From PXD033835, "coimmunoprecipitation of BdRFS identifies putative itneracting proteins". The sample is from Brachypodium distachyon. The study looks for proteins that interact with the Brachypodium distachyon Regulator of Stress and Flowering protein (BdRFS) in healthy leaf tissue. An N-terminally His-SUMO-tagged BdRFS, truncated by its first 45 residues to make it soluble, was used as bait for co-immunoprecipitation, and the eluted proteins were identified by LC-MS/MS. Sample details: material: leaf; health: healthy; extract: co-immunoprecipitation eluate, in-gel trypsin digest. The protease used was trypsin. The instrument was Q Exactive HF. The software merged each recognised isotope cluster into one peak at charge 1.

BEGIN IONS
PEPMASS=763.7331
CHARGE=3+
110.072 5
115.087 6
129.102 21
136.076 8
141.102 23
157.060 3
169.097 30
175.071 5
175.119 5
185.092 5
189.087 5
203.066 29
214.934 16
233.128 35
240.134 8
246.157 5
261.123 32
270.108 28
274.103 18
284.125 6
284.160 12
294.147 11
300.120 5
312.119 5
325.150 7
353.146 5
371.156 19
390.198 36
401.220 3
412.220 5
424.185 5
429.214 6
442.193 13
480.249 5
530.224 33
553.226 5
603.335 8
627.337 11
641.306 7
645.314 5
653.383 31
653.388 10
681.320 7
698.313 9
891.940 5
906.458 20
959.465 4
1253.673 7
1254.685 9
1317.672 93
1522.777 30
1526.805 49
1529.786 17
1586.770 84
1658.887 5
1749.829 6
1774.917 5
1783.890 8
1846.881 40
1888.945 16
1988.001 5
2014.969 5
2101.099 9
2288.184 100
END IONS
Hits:
* STLVDN(+0.98)KKIASESFDGPRPAR | 85%
PTMs: deamidation on N6 | Elemental formula: C98H161N29O34 | Bonds covered: 8 of 20 | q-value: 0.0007 | Protein's organism: Brachypodium distachyon | Residues the ladder does not order: S1-T2, D5-N6, K7-I9, A10-D15, G16-P19
Explained peaks: 175.119 = y1+, 189.087 = b2+, 246.157 = y2+, 284.160 = b3-H2O+, 645.314 = y12++, 653.383 = y6+, 1658.887 = y15+, 1888.945 = y17+, 1988.001 = y18+, 2101.099 = y19+